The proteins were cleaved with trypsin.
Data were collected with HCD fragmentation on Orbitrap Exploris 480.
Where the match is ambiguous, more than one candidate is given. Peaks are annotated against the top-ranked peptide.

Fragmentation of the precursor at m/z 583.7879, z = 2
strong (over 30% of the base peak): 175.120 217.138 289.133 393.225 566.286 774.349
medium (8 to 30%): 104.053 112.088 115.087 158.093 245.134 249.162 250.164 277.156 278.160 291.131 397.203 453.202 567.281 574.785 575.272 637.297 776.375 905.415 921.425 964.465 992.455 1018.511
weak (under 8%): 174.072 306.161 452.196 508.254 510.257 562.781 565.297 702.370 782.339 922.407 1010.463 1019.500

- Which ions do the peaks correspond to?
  {"y1 +R": 175.120, "y3 +FA": 393.225, "y4 +D": 508.254, "y5 +E": 637.297, "y6^2 +R": 397.203, "b2 +ML": 245.134, "b6": 774.349, "b7 +F": 921.425, "b8 +A": 992.455, "y1-17": 158.093, "y6-17": 776.375, "y7-17": 905.415, "a2": 217.138, "a8": 964.465, "precursor-18^2": 574.785, "precursor-17^2": 575.272, "imm(M)": 104.053, "imm(R-17)": 112.088}

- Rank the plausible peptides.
  * MLEREDFAR (prob. 0.99)

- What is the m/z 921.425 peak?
  The ion observed at m/z 921.425 is b7. It represents the first 7 residues (MLEREDF), charge 1+.